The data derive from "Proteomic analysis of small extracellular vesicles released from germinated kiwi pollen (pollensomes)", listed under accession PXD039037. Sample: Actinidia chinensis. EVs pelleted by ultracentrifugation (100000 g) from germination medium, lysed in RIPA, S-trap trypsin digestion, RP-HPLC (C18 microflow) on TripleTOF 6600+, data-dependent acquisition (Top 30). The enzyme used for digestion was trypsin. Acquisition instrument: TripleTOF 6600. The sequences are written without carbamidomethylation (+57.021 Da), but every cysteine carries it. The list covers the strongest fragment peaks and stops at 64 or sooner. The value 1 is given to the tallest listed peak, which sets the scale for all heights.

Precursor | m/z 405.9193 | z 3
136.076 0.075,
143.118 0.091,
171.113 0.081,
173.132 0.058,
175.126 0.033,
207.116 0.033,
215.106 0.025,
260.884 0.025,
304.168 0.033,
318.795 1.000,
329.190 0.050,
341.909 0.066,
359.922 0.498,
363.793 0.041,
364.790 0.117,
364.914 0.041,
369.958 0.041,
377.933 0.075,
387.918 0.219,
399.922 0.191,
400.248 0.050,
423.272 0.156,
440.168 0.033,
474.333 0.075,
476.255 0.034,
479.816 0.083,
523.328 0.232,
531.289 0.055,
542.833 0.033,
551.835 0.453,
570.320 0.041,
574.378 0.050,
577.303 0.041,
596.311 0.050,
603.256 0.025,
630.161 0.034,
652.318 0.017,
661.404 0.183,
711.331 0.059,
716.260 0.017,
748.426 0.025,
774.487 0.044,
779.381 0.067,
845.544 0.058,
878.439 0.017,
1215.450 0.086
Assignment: LGSIAISSALKR [0.99]
Modified residues: none
Chemical formula: C53H98N16O16
Observed mass: 1214.736 Da
Residues the ladder does not order: S8-R12
Explained peaks: y11^2 (551.835), y10^2 (523.328), parent-18^3 (399.922), y6 (661.404), y8^2 (423.272), a2 (143.118), y9^2 (479.816), b2 (171.113), parent-17^3 (400.248), y5 (574.378), y7 (774.487), y11-18^2 (542.833)